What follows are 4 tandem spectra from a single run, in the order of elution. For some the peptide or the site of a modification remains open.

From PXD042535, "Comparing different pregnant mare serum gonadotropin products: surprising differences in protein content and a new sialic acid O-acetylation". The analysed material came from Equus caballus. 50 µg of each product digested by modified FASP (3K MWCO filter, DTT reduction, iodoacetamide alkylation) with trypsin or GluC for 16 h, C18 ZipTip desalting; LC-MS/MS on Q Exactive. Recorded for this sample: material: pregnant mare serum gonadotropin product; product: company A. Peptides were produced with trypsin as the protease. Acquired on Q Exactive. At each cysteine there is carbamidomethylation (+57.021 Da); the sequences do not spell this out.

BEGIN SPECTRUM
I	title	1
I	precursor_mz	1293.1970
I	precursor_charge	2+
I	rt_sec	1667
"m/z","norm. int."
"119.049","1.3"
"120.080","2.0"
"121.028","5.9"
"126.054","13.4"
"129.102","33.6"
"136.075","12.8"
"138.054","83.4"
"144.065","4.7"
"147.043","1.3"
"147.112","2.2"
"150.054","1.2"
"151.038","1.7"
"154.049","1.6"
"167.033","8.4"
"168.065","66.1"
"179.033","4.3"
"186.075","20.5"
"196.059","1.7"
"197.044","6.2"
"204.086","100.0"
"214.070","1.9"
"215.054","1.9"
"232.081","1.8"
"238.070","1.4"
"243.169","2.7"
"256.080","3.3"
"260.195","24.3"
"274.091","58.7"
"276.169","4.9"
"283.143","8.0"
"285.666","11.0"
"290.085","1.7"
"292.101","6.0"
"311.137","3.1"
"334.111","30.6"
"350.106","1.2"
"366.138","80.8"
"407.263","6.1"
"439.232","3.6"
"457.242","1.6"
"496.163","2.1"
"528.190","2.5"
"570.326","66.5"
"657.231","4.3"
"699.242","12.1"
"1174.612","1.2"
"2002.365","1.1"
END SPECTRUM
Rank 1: none found

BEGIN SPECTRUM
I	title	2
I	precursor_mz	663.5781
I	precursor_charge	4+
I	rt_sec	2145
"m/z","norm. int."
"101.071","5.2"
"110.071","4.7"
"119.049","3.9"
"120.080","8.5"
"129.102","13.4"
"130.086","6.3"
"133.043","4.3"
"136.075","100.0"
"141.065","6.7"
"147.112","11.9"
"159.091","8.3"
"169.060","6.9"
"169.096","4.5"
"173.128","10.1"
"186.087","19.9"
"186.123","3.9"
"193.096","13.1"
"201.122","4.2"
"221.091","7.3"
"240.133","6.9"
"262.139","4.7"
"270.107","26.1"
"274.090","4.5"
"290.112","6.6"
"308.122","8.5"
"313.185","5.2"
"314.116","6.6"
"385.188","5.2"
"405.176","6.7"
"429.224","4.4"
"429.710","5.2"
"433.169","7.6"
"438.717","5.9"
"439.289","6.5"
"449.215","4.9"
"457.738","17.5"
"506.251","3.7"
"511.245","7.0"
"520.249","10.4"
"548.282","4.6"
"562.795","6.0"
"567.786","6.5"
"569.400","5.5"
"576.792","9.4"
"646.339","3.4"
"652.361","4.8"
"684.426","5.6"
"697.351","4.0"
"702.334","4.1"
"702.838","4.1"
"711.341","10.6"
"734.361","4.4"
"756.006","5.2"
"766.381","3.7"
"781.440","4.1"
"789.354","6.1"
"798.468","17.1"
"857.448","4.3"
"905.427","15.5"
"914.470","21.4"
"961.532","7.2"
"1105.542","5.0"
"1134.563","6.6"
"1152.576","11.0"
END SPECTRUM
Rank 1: EDCSVLAFVLDHLLPHTQNAEDK 60%
Assignments: y(1)-18 (129.102), y(1) (147.112), y(10) (1152.576), y(9)^2+ (520.249), y(10)^2+ (576.792), Imm-F (120.080), y(9)-18^2+ (511.245), b(10) (1134.563), y(10)-18^2+ (567.786), y(1)-17 (130.086), Imm-Q (101.071), Imm-H (110.071), Imm-C(cam) (133.043)

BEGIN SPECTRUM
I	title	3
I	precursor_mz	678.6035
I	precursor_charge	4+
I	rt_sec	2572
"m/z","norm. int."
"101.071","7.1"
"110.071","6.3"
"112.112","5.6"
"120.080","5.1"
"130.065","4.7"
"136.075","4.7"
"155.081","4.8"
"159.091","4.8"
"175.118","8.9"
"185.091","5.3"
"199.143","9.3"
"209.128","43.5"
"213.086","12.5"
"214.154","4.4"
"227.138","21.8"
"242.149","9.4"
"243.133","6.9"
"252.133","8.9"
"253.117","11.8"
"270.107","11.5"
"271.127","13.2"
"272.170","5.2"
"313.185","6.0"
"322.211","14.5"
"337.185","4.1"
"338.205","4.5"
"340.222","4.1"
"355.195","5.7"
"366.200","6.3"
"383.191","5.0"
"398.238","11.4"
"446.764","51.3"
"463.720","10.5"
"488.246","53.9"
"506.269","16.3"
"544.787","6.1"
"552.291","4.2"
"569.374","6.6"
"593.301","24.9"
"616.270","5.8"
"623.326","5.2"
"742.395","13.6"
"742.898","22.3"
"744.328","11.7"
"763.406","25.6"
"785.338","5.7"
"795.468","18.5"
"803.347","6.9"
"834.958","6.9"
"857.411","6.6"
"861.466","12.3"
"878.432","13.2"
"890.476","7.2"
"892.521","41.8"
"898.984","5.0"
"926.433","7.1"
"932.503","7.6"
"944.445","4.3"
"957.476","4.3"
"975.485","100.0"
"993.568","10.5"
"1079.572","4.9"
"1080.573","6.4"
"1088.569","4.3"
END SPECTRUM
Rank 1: QLSCGWAIQALPGLHFAPGQGPIHR 90%
Assignments: y(14)^2+ M+1 (742.898), y(14)^2+ (742.395), y(8) (861.466), b(2) (242.149), y(1) (175.118), y(9) (932.503), a(1) (101.071), b(7) (803.347), y(10) M+1 (1080.573), Imm-H (110.071), b(7)-18 (785.338), Imm-F (120.080), y(10) (1079.572), Imm-W (159.091), a(2) (214.154)

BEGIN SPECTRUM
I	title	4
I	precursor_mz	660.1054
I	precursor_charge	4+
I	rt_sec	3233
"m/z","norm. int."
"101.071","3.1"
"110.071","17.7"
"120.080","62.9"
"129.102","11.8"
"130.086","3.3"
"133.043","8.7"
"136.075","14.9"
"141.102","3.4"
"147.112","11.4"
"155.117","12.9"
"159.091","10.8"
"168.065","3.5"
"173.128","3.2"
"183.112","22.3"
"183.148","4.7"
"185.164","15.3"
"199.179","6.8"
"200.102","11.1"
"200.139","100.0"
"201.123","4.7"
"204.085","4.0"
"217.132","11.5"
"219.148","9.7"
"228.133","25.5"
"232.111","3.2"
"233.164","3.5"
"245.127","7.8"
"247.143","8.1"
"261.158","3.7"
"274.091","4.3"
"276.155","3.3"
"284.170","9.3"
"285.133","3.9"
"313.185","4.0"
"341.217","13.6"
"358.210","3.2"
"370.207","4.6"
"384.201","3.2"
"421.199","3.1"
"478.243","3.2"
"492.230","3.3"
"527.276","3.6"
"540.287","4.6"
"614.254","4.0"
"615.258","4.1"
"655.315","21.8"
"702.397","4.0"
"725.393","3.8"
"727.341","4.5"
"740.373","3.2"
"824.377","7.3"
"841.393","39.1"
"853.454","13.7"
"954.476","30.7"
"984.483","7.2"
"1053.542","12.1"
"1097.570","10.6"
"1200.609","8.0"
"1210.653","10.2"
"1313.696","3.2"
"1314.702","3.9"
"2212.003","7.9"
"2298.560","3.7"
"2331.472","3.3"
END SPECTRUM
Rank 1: NLLIFHVDQPFLFVLWDQQHK 99%
Assignments: a(2) (200.139), Imm-F (120.080), y(6) (841.393), y(7) (954.476), b(2) (228.133), y(5) (655.315), Imm-H (110.071), b(3) (341.217), y(8) (1053.542), y(1)-18 (129.102), int. PF-28 (217.132), y(1) (147.112), Imm-W (159.091), int. FV-28 (219.148), y(2) (284.170), int. FV (247.143), y(9) (1200.609), int. PF (245.127), y(4) (540.287), y(10) M+1 (1314.702), int. FH (285.133), int. IF (261.158), y(8)^2+ (527.276), int. IF-28 (233.164), y(1)-17 (130.086), int. PFL (358.210), y(10) (1313.696), int. FHV (384.201), Imm-Q (101.071), y(6)^2+ (421.199)